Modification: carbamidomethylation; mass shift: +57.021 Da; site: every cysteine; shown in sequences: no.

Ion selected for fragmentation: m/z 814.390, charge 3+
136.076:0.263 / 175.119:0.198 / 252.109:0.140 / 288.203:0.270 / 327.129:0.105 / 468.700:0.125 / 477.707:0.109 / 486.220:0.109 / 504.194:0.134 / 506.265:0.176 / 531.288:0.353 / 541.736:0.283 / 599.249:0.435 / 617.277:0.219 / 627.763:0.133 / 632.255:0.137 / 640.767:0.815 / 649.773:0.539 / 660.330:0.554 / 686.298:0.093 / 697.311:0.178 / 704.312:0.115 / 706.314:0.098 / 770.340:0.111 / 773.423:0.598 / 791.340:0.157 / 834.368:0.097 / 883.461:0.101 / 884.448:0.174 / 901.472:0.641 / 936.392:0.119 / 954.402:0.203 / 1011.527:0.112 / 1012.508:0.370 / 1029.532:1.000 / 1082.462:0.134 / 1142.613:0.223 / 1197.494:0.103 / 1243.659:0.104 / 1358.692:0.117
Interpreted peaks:
- 175.119: y1 +R
- 288.203: y2 +L
- 531.288: y4 +NE
- 660.330: y5 +E
- 901.472: y7 +QL
- 1029.532: y8 +Q
- 1142.613: y9 +I
- 1243.659: y10 +T
- 1358.692: y11 +D
- 252.109: b2 +HN
- 504.194: b4 +HD
- 617.277: b5 +L
- 704.312: b6 +S
- 791.340: b7 +S
- 954.402: b8 +Y
- 477.707: b8^2
- 1082.462: b9 +Q
- 541.736: b9^2
- 1197.494: b10 +D
- 599.249: b10^2
- 649.773: b11^2 +T
- 706.314: b12^2 +I
- 770.340: b13^2 +Q
- 834.368: b14^2 +Q
- 883.461: y7-18
- 884.448: y7-17
- 1011.527: y8-18
- 1012.508: y8-17
- 506.265: y8-18^2
- 686.298: b6-18
- 936.392: b8-18
- 468.700: b8-18^2
- 640.767: b11-18^2
- 697.311: b12-18^2
- 486.220: LENE internal
- 136.076: Y immonium
Suggested sequence: HNHDLSSYQDTIQQLENELR with an M+1 precursor
Assignment confidence: 90%
Bonds covered: 16 of 19
Protein match: Neurofilament medium polypeptide (NEFM, P07197)
Residues: 352-371

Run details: The sample analysed here came from Homo sapiens. Protease for the digest: trypsin. The technique used to fragment the peptides was HCD.